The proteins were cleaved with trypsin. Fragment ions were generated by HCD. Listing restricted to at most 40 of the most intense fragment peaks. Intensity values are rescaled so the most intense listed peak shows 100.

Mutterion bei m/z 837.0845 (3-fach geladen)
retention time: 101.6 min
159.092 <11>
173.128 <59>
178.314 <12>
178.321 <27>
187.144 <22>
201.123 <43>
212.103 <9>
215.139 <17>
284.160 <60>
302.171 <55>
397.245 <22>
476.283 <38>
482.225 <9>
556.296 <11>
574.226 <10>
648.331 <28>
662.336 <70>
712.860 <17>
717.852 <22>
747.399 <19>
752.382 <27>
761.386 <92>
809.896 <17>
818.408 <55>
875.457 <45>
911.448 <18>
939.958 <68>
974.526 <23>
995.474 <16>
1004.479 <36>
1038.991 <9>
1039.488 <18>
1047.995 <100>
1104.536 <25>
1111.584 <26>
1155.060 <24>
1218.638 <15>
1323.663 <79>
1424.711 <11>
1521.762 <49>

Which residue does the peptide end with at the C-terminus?
Arginine (R)

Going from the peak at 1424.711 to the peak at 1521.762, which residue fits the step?
Gap 97.051: proline (P), residue mass 97.053.

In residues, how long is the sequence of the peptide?
The peptide is 23 residues long.

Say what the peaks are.
159.092 -> imm(W) | 173.128 -> a2 | 187.144 -> LT-CO internal | 201.123 -> b2 | 212.103 -> NP internal | 215.139 -> LT internal | 284.160 -> b3-H2O | 302.171 -> b3 | 397.245 -> b4-H2O | 476.283 -> y4 | 556.296 -> y10++ | 648.331 -> y6 | 662.336 -> y12++ | 712.860 -> y13++ | 747.399 -> y7 | 752.382 -> y14-H2O++ | 761.386 -> y14++ | 809.896 -> y15-NH3++ | 818.408 -> y15++ | 875.457 -> y8 | 911.448 -> y16++ | 939.958 -> y17++ | 974.526 -> y9 | 995.474 -> y18-H2O++ | 1004.479 -> y18++ | 1038.991 -> y19-H2O++ | 1039.488 -> y19-NH3++ | 1047.995 -> y19++ | 1104.536 -> y20++ | 1111.584 -> y10 | 1155.060 -> y21++ | 1323.663 -> y12 | 1424.711 -> y13 | 1521.762 -> y14

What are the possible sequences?
SLTLSEGWNPTPDHVQVGDSLTR (secure, 99%)

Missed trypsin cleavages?
It has none.

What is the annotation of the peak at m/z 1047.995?
The ion at m/z 1047.995 is y19++, corresponding to the last 19 residues (SEGWNPTPDHVQVGDSLTR), charge 2+.

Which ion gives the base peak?
Peak m/z 1047.995 -> y19++: the last 19 residues (SEGWNPTPDHVQVGDSLTR), charge 2+.

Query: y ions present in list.
y4, y6, y7, y8, y9, y10, y12, y13, y14, y15, y16, y17, y18, y19, y20 and y21.